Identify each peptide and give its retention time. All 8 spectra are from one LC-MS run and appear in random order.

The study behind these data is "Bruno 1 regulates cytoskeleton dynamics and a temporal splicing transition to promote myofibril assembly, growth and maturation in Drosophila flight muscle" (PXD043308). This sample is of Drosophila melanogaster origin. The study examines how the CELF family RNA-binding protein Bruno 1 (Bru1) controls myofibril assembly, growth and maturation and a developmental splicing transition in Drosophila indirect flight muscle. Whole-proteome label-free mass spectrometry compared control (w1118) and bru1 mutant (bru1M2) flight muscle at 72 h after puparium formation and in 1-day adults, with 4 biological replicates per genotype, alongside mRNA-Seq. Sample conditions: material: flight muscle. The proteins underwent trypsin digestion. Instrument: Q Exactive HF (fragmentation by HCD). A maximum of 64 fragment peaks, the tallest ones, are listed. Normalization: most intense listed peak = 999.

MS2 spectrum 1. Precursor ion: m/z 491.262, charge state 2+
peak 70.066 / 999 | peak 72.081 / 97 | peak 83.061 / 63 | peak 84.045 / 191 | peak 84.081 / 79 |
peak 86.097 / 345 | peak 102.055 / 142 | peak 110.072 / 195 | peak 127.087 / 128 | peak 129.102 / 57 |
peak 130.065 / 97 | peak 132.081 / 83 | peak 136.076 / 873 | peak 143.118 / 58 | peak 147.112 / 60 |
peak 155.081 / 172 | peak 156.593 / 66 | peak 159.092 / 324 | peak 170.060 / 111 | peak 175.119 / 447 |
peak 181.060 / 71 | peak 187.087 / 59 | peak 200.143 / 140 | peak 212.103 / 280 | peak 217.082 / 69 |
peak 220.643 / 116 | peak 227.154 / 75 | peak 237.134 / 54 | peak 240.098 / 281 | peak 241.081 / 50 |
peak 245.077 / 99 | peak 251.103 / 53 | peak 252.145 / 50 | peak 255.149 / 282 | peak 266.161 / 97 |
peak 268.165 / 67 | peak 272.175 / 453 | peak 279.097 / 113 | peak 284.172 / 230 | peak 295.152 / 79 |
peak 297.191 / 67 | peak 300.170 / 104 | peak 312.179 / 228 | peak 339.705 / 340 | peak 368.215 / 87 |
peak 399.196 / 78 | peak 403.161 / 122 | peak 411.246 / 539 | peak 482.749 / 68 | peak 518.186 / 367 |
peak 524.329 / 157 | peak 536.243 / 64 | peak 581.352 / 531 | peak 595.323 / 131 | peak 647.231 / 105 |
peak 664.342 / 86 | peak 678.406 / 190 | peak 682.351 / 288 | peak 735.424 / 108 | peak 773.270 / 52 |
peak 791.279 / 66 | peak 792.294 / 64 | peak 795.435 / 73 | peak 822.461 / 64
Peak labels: {"y1 +K": 147.112, "y2 +H": 284.172, "y3 +D": 399.196, "y5 +PV": 595.323, "y6 +S": 682.351, "y7 +L": 795.435, "b2 +WL": 300.170, "y1-18": 129.102, "y2-18": 266.161, "y6-18": 664.342, "a2": 272.175, "p-17(2+)": 482.749, "immonium P": 70.066, "immonium V": 72.081, "immonium K-17": 84.081, "immonium L/I": 86.097, "immonium H": 110.072, "immonium W": 159.092}
Sequence: WLSPVDHK - almost certain
RT (min): 36.8

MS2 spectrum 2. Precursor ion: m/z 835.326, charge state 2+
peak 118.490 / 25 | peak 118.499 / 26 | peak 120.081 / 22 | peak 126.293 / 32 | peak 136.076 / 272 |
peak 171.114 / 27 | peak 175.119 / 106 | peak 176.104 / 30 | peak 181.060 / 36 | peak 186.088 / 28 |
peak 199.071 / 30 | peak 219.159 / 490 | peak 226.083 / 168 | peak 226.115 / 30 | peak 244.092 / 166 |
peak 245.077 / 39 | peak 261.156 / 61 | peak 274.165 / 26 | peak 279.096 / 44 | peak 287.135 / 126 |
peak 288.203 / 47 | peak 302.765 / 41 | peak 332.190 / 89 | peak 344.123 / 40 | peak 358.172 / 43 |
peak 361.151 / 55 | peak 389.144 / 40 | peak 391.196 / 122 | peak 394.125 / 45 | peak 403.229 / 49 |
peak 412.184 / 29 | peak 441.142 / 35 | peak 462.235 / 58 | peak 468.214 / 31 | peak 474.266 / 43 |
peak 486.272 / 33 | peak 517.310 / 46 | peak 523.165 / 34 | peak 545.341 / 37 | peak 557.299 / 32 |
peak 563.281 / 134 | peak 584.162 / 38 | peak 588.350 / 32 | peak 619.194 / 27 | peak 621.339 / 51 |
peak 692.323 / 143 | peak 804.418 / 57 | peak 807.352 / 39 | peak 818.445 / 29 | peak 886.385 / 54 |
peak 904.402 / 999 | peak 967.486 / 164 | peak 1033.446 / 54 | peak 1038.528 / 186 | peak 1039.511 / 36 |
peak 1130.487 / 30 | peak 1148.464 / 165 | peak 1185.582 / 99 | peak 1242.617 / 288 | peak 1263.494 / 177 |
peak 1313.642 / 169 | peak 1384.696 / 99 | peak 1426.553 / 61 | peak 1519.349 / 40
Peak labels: {"y1 +R": 175.119, "y3 +SE": 391.196, "y4 +A": 462.235, "y5 +T": 563.281, "y6 +E": 692.323, "y7 +D": 807.352, "y8 +P": 904.402, "y9 +E": 1033.446, "y10 +D": 1148.464, "y11 +D": 1263.494, "y12 +Y": 1426.553, "b2 +EN": 244.092, "y2-17": 287.135, "y8-18": 886.385, "b2-18": 226.083, "b3-18": 389.144, "b5-18": 619.194, "internal DE": 245.077, "internal YD": 279.096, "internal YDD": 394.125, "internal YDDE": 523.165, "immonium Y": 136.076}
Sequence: ENYDDEPDETASER - almost certain
RT (min): 35.9

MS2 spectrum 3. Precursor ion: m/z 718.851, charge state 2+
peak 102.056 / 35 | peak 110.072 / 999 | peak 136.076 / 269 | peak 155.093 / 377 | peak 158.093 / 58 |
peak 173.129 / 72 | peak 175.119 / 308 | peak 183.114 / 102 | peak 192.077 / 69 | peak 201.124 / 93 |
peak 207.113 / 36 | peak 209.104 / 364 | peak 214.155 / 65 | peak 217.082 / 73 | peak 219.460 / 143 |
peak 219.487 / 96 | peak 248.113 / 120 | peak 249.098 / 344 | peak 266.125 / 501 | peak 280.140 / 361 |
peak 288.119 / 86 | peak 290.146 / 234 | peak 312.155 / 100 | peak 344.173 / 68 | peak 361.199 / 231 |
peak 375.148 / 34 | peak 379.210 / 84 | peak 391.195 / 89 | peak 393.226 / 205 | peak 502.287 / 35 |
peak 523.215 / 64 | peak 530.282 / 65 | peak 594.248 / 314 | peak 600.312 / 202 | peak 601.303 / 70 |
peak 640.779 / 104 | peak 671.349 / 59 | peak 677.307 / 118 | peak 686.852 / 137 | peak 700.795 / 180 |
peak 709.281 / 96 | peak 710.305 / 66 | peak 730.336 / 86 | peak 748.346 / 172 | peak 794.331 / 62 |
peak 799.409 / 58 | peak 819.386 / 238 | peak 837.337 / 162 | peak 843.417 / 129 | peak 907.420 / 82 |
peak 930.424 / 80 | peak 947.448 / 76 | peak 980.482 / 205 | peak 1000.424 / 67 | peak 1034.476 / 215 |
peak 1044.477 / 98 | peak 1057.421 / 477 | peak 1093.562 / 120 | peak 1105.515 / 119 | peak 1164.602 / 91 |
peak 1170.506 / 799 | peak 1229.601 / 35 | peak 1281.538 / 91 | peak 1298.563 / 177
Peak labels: {"y1 +R": 175.119, "y2 +D": 290.146, "y6": 794.331, "y7 +I": 907.420, "y8 +H": 1044.477, "b2 +AH": 209.104, "b3 +A": 280.140, "b4 +L": 393.226, "b5 +H": 530.282, "y1-17": 158.093, "y6-64": 730.336, "y7-64": 843.417, "y8-64": 980.482, "y9-64": 1093.562, "y10-64": 1164.602, "a5": 502.287, "p-64(2+)": 686.852, "immonium E": 102.056, "immonium H": 110.072}
Sequence: AHALHIELM[Oxidation]DDR - almost certain
Apparently also in the isolation window: HQLGYQDAMC[Carbamidomethyl]GR [z=2] - b2 266.125, b3 379.210, y4 523.215, y5 594.248, y6 709.281, y7 837.337, y9 1057.421, y10 1170.506, y11 1298.563
RT (min): 38.5

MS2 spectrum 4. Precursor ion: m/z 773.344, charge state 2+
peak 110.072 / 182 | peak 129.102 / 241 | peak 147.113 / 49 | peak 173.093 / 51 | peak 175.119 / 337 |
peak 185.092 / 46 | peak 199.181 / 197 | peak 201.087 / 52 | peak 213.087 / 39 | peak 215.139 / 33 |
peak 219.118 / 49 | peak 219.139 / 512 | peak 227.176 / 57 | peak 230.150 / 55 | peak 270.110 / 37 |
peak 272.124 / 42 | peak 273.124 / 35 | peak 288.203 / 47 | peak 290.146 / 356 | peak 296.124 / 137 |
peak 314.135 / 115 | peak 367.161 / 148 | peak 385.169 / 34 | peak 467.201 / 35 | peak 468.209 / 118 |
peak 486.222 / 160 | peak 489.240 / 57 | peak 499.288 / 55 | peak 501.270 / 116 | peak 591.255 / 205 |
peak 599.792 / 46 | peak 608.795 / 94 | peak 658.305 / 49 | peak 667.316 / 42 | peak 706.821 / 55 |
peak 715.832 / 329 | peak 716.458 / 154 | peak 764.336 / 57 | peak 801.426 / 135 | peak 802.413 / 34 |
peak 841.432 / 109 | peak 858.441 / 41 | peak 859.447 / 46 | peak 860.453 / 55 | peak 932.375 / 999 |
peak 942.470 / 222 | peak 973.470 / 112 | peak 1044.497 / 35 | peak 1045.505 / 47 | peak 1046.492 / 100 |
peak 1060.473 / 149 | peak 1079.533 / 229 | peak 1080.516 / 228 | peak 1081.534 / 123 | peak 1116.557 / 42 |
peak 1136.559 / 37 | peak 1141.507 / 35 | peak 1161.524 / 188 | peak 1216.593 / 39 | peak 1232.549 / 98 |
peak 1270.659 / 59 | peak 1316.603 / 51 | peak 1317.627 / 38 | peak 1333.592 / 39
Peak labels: {"y1 +R": 175.119, "y2 +D": 290.146, "y4 +WD": 591.255, "y7 +PED": 932.375, "y8 +K": 1060.473, "y9 +T": 1161.524, "y10 +A": 1232.549, "y11 +T": 1333.592, "y11(2+)": 667.316, "y12(2+) +P": 715.832, "b2 +DP": 213.087, "b3 +T": 314.135, "b4 +A": 385.169, "b5 +T": 486.222, "b10": 1141.507, "y2-17": 273.124, "y11-18(2+)": 658.305, "y12-18(2+)": 706.821, "b3-18": 296.124, "b4-18": 367.161, "b5-18": 468.209, "a2": 185.092, "p-18(2+)": 764.336, "internal TA": 173.093, "internal TK": 230.150, "internal PTATK": 499.288}
Sequence: DPTATKPEDWDDR - almost certain
RT (min): 39.3

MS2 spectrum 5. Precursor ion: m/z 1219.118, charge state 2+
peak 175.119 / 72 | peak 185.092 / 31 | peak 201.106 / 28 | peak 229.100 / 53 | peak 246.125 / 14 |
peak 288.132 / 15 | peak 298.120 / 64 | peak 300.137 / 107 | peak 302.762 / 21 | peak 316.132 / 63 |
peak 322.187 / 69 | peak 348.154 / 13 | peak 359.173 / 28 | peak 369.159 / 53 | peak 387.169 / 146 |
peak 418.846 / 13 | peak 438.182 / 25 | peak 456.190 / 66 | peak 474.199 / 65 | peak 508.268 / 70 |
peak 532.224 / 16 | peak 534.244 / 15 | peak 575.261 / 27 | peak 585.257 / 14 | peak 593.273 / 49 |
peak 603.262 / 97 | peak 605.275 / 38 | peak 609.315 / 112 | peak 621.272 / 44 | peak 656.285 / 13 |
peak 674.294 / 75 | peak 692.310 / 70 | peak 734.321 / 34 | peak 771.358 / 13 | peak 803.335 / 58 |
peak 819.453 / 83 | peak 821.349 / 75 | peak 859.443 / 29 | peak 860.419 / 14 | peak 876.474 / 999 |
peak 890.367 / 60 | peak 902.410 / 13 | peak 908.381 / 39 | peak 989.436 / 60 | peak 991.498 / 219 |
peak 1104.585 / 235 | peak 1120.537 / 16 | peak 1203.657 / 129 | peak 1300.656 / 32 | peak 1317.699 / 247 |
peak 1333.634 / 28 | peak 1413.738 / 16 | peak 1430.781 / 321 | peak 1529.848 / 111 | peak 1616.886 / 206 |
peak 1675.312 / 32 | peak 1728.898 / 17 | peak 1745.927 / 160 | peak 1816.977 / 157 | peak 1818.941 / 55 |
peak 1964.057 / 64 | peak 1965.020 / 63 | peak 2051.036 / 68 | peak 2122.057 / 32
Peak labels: {"y1 +R": 175.119, "y2 +F": 322.187, "y3 +W": 508.268, "y4 +T": 609.315, "y6 +PI": 819.453, "y7 +G": 876.474, "y8 +D": 991.498, "y9 +I": 1104.585, "y10 +V": 1203.657, "y11 +N": 1317.699, "y12 +L": 1430.781, "y13 +V": 1529.848, "y14 +S": 1616.886, "y15 +E": 1745.927, "y16 +A": 1816.977, "y17 +F": 1964.057, "y18 +S": 2051.036, "b2 +SP": 185.092, "b3 +M": 316.132, "b4 +A": 387.169, "b5 +S": 474.199, "b6 +F": 621.272, "b7 +A": 692.310, "b8 +E": 821.349, "b9 +S": 908.381, "b11 +VL": 1120.537, "b13 +NV": 1333.634, "y7-17": 859.443, "y11-17": 1300.656, "y12-17": 1413.738, "y15-17": 1728.898, "b3-18": 298.120, "b4-18": 369.159, "b5-18": 456.190, "b6-18": 603.262, "b7-18": 674.294, "b8-18": 803.335, "b9-18": 890.367, "b10-18": 989.436, "a4": 359.173, "a6": 593.273, "internal PM-28": 201.106, "internal PM": 229.100, "internal PMA": 300.137, "internal FAE": 348.154, "internal PMASFA": 605.275}
Sequence: SPMASFAESVLNVIDGPITWFR - almost certain
RT (min): 102.0

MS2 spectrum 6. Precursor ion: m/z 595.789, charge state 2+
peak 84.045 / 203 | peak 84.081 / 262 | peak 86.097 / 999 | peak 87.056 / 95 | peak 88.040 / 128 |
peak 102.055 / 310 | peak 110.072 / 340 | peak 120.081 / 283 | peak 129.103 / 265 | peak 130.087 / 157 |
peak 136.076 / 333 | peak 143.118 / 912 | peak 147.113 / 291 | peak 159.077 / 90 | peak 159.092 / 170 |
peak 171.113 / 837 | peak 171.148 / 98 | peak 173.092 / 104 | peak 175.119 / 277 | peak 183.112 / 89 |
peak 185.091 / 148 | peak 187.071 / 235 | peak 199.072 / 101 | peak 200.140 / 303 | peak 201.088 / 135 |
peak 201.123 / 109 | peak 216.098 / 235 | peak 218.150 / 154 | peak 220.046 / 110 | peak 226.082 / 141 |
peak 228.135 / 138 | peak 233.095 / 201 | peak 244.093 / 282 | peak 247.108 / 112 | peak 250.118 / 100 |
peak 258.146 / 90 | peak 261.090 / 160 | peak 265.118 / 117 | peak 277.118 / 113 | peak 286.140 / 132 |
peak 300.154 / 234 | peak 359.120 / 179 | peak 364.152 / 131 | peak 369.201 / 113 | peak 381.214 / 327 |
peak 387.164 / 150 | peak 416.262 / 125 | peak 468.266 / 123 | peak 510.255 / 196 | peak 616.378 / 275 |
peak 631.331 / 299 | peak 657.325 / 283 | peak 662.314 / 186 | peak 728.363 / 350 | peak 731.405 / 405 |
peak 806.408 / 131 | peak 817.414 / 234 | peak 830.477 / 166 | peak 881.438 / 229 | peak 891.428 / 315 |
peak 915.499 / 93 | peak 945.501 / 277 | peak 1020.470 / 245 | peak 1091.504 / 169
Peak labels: {"y1 +R": 175.119, "y3 +HG": 369.201, "y4 +V": 468.266, "y5 +Y": 631.331, "y6 +W": 817.414, "b2 +EM": 261.090, "a1": 102.055, "a2": 233.095, "immonium E-18": 84.045, "immonium L/I": 86.097, "immonium H": 110.072, "immonium Y": 136.076, "immonium W": 159.092}
Sequence: EMLWYVHGR - highly likely
RT (min): 47.5

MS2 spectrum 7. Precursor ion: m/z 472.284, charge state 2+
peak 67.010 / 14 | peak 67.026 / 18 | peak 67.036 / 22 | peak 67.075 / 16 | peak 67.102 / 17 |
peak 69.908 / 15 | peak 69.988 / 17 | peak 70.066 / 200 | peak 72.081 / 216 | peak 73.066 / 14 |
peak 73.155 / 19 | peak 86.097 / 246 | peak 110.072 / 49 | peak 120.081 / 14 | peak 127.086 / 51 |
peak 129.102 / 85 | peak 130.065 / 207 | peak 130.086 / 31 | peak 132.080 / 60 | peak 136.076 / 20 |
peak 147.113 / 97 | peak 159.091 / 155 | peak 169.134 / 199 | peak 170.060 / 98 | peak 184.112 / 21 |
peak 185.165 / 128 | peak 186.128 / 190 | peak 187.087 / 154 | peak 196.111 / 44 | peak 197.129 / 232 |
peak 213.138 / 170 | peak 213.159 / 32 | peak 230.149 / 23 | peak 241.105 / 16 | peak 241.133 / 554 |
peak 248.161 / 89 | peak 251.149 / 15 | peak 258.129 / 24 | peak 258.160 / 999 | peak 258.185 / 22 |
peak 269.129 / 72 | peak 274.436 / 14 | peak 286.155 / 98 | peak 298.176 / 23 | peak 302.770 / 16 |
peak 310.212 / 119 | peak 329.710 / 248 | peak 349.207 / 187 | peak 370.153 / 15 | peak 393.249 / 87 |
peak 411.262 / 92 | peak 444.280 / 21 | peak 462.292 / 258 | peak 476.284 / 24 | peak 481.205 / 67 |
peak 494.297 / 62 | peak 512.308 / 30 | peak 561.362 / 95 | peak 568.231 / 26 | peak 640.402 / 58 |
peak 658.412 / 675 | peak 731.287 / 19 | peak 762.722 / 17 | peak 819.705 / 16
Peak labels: {"y1 +K": 147.113, "y2 +T": 248.161, "y3 +T": 349.207, "y4 +L": 462.292, "y5 +V": 561.362, "y6 +P": 658.412, "y6(2+)": 329.710, "b2 +WV": 286.155, "y1-18": 129.102, "y1-17": 130.086, "y2-18": 230.149, "y4-18": 444.280, "y6-18": 640.402, "a2": 258.160, "internal VP-28": 169.134, "internal VL-28": 185.165, "internal VP": 197.129, "internal VL": 213.159, "internal PVL": 310.212, "internal PVLT": 411.262, "internal PVLTT": 512.308, "immonium P": 70.066, "immonium V": 72.081, "immonium L/I": 86.097, "immonium W": 159.091}
Sequence: WVPVLTTK - almost certain
RT (min): 49.0

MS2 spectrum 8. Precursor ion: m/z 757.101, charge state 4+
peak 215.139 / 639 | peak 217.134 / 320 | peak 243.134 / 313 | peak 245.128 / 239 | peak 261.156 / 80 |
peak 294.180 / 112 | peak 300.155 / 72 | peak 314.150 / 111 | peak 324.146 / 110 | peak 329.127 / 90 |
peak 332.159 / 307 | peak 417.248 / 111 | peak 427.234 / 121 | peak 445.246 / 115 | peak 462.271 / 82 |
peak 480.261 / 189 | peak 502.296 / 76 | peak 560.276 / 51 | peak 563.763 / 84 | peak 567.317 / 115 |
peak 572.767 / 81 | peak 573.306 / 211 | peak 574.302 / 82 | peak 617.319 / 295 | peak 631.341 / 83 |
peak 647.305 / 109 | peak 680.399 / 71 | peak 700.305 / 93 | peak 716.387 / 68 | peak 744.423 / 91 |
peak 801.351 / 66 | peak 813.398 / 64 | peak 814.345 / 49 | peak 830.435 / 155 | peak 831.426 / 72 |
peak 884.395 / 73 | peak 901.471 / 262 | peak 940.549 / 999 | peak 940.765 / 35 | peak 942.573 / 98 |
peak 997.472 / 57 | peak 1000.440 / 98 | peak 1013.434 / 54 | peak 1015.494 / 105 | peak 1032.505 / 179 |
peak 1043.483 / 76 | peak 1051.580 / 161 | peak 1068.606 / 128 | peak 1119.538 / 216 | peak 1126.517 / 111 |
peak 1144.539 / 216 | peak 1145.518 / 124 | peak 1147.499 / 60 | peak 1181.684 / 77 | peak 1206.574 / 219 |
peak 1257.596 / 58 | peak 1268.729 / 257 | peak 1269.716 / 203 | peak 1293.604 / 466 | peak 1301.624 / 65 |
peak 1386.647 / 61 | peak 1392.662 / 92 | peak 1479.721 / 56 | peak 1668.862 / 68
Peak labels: {"y2 +FK": 294.180, "y3 +W": 480.261, "y4 +H": 617.319, "y5 +V": 716.387, "y6 +N": 830.435, "y7 +A": 901.471, "y8 +M": 1032.505, "y9 +S": 1119.538, "y9(2+)": 560.276, "y10 +S": 1206.574, "y11 +S": 1293.604, "y11(2+)": 647.305, "y12 +V": 1392.662, "y13 +S": 1479.721, "b2 +LE": 243.134, "b3 +G": 300.155, "b7": 813.398, "b9 +ET": 1043.483, "b10 +T": 1144.539, "b10(2+)": 572.767, "b11 +L": 1257.596, "b12 +E": 1386.647, "y8-17": 1015.494, "b10-18": 1126.517, "b10-18(2+)": 563.763, "a2": 215.139, "internal HW": 324.146}
Sequence: LEGFTQHETTLEC[Carbamidomethyl]SVSSSMANVHWFK - almost certain
RT (min): 66.7